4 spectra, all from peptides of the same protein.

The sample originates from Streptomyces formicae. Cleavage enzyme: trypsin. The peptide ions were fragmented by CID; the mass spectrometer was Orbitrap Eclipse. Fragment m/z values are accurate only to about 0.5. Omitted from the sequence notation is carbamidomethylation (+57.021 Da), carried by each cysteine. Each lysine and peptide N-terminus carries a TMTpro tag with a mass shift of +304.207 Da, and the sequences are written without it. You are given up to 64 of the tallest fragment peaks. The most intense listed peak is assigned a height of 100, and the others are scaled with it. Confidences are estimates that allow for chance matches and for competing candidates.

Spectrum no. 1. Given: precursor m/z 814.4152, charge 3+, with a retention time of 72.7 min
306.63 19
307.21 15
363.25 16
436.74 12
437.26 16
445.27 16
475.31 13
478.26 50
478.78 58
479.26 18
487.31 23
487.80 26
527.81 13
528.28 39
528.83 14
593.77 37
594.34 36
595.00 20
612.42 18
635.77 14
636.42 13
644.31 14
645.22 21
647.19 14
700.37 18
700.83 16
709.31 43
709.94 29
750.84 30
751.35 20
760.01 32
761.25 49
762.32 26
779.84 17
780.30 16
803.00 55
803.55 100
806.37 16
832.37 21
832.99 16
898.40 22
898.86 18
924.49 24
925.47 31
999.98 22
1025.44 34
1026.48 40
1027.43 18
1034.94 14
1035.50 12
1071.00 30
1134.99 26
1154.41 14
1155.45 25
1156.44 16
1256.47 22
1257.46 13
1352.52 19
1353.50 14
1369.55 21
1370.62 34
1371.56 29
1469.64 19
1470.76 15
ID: GLHLFTVNTETYNSDAAQR
Probability: 0.99
Fragment matches: {"445.27": "y4", "647.19": "y6 +SD", "761.25": "y7 +N", "924.49": "y8 +Y", "1025.44": "y9 +T", "1154.41": "y10 +E", "1369.55": "y12 +NT", "475.31": "b2 +GL", "612.42": "b3 +H", "306.63": "b3^2", "363.25": "b4^2 +L", "436.74": "b5^2 +F", "487.31": "b6^2 +T", "593.77": "b8^2 +VN", "644.31": "b9^2 +T", "709.31": "b10^2 +E", "898.40": "b13^2 +TYN", "1034.94": "b16^2 +SDA", "762.32": "y7 M+1"}

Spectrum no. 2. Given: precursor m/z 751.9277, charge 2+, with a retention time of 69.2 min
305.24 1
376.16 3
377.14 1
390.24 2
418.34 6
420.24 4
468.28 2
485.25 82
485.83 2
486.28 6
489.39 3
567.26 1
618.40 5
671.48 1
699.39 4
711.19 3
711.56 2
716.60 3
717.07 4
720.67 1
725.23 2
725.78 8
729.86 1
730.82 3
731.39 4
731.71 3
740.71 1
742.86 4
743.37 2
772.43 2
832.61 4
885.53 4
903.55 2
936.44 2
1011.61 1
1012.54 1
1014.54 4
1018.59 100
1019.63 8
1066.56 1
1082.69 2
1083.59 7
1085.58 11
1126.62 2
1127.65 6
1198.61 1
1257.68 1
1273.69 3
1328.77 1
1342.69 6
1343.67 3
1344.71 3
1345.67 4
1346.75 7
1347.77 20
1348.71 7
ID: LAELTADPAAAR
Probability: 0.99
Fragment matches: {"485.25": "y5", "772.43": "y8 +TAD", "1014.54": "y10 +EL", "1085.58": "y11 +A", "418.34": "b1 +L", "489.39": "b2 +A", "618.40": "b3 +E", "731.39": "b4 +L", "832.61": "b5 +T", "903.55": "b6 +A", "1018.59": "b7 +D", "1257.68": "b10 +PAA", "1328.77": "b11 +A", "742.86": "parent-H2O^2", "1019.63": "b7 M+1"}

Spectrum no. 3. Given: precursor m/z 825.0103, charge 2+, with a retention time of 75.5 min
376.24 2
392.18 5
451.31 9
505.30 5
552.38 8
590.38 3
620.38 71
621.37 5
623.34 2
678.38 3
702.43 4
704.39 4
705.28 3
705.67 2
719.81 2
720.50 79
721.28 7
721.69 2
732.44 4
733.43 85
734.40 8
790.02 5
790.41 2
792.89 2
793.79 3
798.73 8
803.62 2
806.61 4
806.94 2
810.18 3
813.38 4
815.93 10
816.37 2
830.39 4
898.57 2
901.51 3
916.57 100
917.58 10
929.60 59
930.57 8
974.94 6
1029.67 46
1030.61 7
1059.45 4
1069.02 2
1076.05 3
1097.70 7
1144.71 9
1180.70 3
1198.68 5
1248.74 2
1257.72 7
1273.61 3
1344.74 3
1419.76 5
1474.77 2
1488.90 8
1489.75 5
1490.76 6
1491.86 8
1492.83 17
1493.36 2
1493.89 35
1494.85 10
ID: SLDIPVPATK
Probability: 0.99
Fragment matches: {"451.31": "y1 +K", "552.38": "y2 +T", "623.34": "y3 +A", "720.50": "y4 +P", "916.57": "y6 +PV", "1029.67": "y7 +I", "1144.71": "y8 +D", "1257.72": "y9 +L", "392.18": "b1 +S", "505.30": "b2 +L", "620.38": "b3 +D", "733.43": "b4 +I", "830.39": "b5 +P", "929.60": "b6 +V", "1097.70": "b8 +PA", "1198.68": "b9 +T", "702.43": "y4-H2O", "898.57": "y6-H2O", "1180.70": "b9-H2O", "815.93": "parent-H2O^2", "621.37": "b3 M+1", "734.40": "b4 M+1", "917.58": "y6 M+1", "930.57": "b6 M+1", "1030.61": "y7 M+1"}

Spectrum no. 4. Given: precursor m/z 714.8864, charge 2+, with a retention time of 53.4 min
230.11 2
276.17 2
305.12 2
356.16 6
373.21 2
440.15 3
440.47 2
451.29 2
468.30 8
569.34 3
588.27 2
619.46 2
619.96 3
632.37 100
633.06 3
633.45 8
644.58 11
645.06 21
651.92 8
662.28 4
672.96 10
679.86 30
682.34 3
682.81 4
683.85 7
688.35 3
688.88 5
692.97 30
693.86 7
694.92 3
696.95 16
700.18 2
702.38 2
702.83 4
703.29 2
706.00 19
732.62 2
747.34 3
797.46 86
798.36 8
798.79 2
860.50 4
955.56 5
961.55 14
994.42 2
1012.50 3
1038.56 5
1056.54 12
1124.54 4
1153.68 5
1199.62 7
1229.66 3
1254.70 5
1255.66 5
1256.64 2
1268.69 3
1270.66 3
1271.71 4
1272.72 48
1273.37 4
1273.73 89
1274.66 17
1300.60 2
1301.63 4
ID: YTLDGTTPTR
Probability: 0.99
Fragment matches: {"276.17": "y2 +TR", "373.21": "y3 +P", "632.37": "y6 +GTT", "747.34": "y7 +D", "860.50": "y8 +L", "961.55": "y9 +T", "468.30": "b1 +Y", "569.34": "b2 +T", "682.34": "b3 +L", "797.46": "b4 +D", "955.56": "b6 +GT", "1056.54": "b7 +T", "1153.68": "b8 +P", "1254.70": "b9 +T", "356.16": "y3-NH3", "1038.56": "b7-H2O", "706.00": "parent-H2O^2", "798.36": "b4 M+1"}

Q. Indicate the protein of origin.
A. Purple acid phosphatase/fibronectin domain protein (KY5_7861, A0A291QME8).

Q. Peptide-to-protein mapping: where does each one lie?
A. YTLDGTTPTR (75-84), GLHLFTVNTETYNSDAAQR (244-262), LAELTADPAAAR (269-280), SLDIPVPATK (515-524).

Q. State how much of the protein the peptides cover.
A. 51 of 552 residues (9%).